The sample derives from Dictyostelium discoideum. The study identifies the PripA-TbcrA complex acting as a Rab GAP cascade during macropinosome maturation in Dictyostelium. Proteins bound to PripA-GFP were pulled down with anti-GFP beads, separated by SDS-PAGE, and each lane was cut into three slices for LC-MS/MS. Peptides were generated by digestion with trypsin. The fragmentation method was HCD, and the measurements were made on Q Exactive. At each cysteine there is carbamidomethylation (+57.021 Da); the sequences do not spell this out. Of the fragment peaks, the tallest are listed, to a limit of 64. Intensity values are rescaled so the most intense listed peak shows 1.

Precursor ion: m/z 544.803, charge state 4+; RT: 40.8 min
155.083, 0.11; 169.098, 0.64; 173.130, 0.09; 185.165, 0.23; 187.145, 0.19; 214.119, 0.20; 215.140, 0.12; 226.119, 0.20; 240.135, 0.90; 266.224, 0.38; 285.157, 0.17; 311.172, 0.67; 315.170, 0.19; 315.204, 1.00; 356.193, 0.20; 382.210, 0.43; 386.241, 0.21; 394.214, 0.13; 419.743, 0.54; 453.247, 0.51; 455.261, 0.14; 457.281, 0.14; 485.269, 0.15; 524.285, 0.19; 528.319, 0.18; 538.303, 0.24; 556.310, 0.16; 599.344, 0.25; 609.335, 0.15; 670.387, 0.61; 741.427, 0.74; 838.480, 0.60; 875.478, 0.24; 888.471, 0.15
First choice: VGSVAAAAAPAAATSAAPAAAAAAPAK
Probability correct: 90%
Mods: none; Calculated monoisotopic mass: 2175.1648 Da; Bond coverage: 10 of 26; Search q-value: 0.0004; Taxon: Dictyostelium discoideum; Measured neutral mass: 2175.183 Da; Residues the ladder does not order: V1-A6, A8-A16, P25-K27
Peaks accounted for: 315.204 -> y3; 386.241 -> y4; 457.281 -> y5; 528.319 -> y6; 670.387 -> y8; 741.427 -> y9; 838.480 -> y10; 419.743 -> y10^2+; 455.261 -> y11^2+; 485.269 -> b6; 556.310 -> b7; 226.119 -> b3-H2O; 538.303 -> b7-H2O; 609.335 -> b8-H2O; 169.098 -> internal-AP; 214.119 -> internal-AAA; 240.135 -> internal-AAP; 285.157 -> internal-AAAA; 311.172 -> internal-AAAP; 382.210 -> internal-PAAAA; 453.247 -> internal-PAAAAA